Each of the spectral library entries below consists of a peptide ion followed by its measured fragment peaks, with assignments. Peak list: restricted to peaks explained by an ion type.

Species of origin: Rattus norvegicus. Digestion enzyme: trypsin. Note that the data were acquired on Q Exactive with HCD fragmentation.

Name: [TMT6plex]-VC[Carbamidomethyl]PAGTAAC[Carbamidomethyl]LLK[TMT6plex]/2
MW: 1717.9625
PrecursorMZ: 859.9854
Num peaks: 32
133.043 57 imm C(cam)
230.170 999 whole tag
301.243 313 a1
327.166 17 internal PAGT
329.128 36 internal C[Carbamidomethyl]PA
329.238 384 b1
376.275 510 y1
461.274 124 a2
469.240 27 internal PAGTAA
489.269 309 b2
489.360 205 y2
602.442 125 y3
615.859 18 y10^2+
629.363 33 a4
657.359 85 b4
695.873 22 y11^2+
714.378 20 b5
762.473 164 y4
815.429 75 b6
833.516 139 y5
850.981 62 precursor-H2O^2+
886.462 111 b7
904.553 104 y6
957.498 120 b8
1005.590 57 y7
1044.602 19 y8-H2O
1062.616 134 y8
1089.537 60 a9
1117.529 116 b9
1133.653 31 y9
1343.700 71 b11
1390.733 190 y11
Confidence in the match: 99%

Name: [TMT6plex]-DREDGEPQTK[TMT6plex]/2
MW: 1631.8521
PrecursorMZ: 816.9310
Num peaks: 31
230.170 999 whole tag
345.196 89 b1
376.275 262 y1
401.176 33 internal RED
477.323 186 y2
484.271 19 b2-NH3
501.298 94 b2
578.776 21 b8^2+
602.343 25 a3
605.385 21 y3
613.314 34 b3-NH3
630.338 88 b3
644.835 205 y9^2+
684.422 23 y4-H2O
702.434 444 y4
727.351 31 b4-H2O
728.341 185 b4-NH3
745.366 530 b4
785.360 24 b5-NH3
802.385 29 b5
807.928 146 precursor-H2O^2+
808.417 309 precursor-NH3^2+
888.499 237 y6
903.435 186 a6
914.404 192 b6-NH3
931.429 281 b6
1003.519 63 y7
1128.542 33 a8
1132.554 30 y8
1139.515 25 b8-NH3
1156.537 28 b8
Confidence in the match: 99%

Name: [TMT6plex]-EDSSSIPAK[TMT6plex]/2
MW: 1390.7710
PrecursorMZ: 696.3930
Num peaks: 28
230.170 406 whole tag
331.218 84 a1
359.212 108 b1
376.276 250 y1
447.313 47 y2
474.239 322 b2
526.355 17 y3-H2O
533.277 20 a3
544.365 999 y3
561.271 69 b3
620.308 44 a4
630.295 21 b4-H2O
648.303 117 b4
657.449 64 y4
687.388 81 precursor-H2O^2+
707.340 89 a5
717.324 138 b5-H2O
735.335 451 b5
744.482 56 y5
820.424 179 a6
830.409 142 b6-H2O
831.513 42 y6
848.419 325 b6
918.545 116 y7
945.472 16 b7
988.518 11 a8
1016.506 43 b8
1033.573 61 y8
Confidence in the match: 99%

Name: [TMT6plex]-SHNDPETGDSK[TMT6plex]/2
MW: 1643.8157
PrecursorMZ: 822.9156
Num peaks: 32
110.071 75 imm H
230.170 505 whole tag
252.110 34 internal HN
289.207 58 a1
317.202 161 b1
367.136 55 internal HND
376.275 95 y1
426.267 88 a2
436.251 12 b2-H2O
454.261 124 b2
463.307 511 y2
500.198 11 internal PETGD
540.309 45 a3
560.326 14 y3-H2O
568.304 134 b3
578.335 30 y3
635.356 82 y4
664.819 41 y10^2+
665.321 45 b4-H2O
666.305 33 b4-NH3
683.330 999 b4
736.403 140 y5
813.907 83 precursor-H2O^2+
865.449 25 y6
909.427 66 b6
944.490 55 y7-H2O
962.498 834 y7
1060.503 12 y8-NH3
1077.523 72 y8
1182.522 125 b9
1191.572 66 y9
1328.625 39 y10
Confidence in the match: 99%

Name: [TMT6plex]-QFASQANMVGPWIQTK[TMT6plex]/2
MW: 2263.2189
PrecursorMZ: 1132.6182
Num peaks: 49
101.071 23 imm Q
104.053 19 imm M
155.081 21 internal GP
159.092 67 imm W
216.098 32 internal SQ
230.170 999 whole tag
256.144 69 internal PW-CO
284.139 106 internal PW
330.234 181 a1
341.161 137 internal GPW
358.229 680 b1
376.275 447 y1
397.223 20 internal PWI
477.326 427 y2
505.297 400 b2
548.340 99 a3
576.334 433 b3
587.369 40 y3-H2O
588.354 102 y3-NH3
605.382 546 y3
635.369 37 a4
645.354 22 b4-H2O
663.366 286 b4
718.466 293 y4
763.427 134 a5
773.411 90 b5-H2O
791.424 287 b5
834.463 30 a6
862.461 276 b6
904.547 19 y5
976.505 578 b7
1001.600 270 y6
1041.600 32 y7-NH3
1058.619 766 y7
1079.550 122 a8
1090.509 26 b8-NH3
1107.546 505 b8
1123.609 41 precursor-H2O^2+
1124.103 156 precursor-NH3^2+
1157.686 178 y8
1178.611 85 a9
1189.582 79 b9-NH3
1206.615 395 b9
1263.636 256 b10
1288.722 82 y9
1402.759 98 y10
1473.802 140 y11
1546.755 35 b12
1671.859 25 y13-NH3
Confidence in the match: 99%